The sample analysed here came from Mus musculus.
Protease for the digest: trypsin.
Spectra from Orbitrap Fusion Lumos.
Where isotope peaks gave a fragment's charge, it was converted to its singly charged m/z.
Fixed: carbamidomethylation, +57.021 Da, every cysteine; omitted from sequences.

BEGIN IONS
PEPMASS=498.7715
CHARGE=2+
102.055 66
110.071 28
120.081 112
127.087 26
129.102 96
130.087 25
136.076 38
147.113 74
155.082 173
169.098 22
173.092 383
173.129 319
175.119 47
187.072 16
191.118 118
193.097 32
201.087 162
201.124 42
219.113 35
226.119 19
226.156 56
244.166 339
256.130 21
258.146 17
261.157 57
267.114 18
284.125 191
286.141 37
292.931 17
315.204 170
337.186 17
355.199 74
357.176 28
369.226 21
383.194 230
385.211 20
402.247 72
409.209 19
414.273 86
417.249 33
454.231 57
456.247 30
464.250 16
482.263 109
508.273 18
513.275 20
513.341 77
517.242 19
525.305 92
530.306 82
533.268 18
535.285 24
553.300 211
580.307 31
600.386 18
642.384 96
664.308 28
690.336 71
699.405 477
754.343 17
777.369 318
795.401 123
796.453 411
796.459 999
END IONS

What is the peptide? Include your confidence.
AEPGEVVAPK, firm

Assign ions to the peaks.
102.06 = E immonium, 127.09 = internal PG-CO, 129.10 = y1-H2O, 130.09 = y1-NH3, 147.11 = y1, 155.08 = internal PG, 169.10 = internal AP, 173.09 = a2, 187.07 = internal GE, 201.09 = b2, 226.16 = y2-H2O, 244.17 = y2, 284.13 = internal EPG, 286.14 = internal GEV, 315.20 = y3, 383.19 = internal PGEV, 385.21 = internal GEVV, 414.27 = y4, 482.26 = internal PGEVV, 513.34 = y5, 553.30 = internal PGEVVA, 642.38 = y6, 699.41 = y7, 796.46 = y8

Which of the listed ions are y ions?
y1, y2, y3, y4, y5, y6, y7 and y8.

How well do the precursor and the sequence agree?
A theoretical m/z of 498.7717 puts the error at -0.3 ppm.

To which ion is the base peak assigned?
m/z 796.459 represents y8, namely the last 8 residues (PGEVVAPK), charge 1+.